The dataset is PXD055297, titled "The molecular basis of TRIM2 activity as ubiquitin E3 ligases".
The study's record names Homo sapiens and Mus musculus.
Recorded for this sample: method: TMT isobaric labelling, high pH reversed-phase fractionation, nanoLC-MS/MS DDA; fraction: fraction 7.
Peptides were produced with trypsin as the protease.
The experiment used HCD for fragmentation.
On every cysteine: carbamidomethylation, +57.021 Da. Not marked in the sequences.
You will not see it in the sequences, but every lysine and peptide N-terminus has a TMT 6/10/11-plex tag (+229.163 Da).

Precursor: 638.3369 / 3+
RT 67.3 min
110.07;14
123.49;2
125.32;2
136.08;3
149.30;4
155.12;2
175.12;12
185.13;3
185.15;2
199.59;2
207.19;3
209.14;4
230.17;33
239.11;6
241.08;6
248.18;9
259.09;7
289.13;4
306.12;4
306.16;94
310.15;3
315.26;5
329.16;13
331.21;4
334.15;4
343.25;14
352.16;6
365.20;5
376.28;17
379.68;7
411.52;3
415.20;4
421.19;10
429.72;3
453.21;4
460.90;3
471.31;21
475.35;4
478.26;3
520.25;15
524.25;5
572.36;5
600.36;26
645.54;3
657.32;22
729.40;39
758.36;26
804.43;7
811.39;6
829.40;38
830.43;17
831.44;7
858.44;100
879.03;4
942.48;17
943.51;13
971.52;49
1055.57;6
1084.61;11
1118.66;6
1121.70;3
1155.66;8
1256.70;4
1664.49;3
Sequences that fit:
- LQEEELLATHVDMR, near certain, 99%
Mods: only the fixed ones; Formula: C79[13C]4H138N21[15N]O27S; Precursor mass error: -2.0 ppm; Cleavages seen: 13 of 13; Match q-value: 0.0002; Organism: Mus musculus; Order taken from the database: none
Fragment assignments:
110.07: imm. H
175.12: y1
185.13: LA internal
230.17: whole tag
239.11: TH internal
241.08: EE-H2O internal
259.09: EE internal
289.13: y2-NH3
306.16: y2
310.15: ATH internal
315.26: a1
329.16: y5++
343.25: b1
379.68: y6++
415.20: y7++
421.19: y3
453.21: THVD internal
471.31: b2
520.25: y4
524.25: y13+++
572.36: a3
600.36: b3
657.32: y5
729.40: b4
758.36: y6
804.43: b12++
811.39: y7-H2O
829.40: y7
858.44: b5
942.48: y8
971.52: b6
1055.57: y9
1084.61: b7
1155.66: b8
1256.70: b9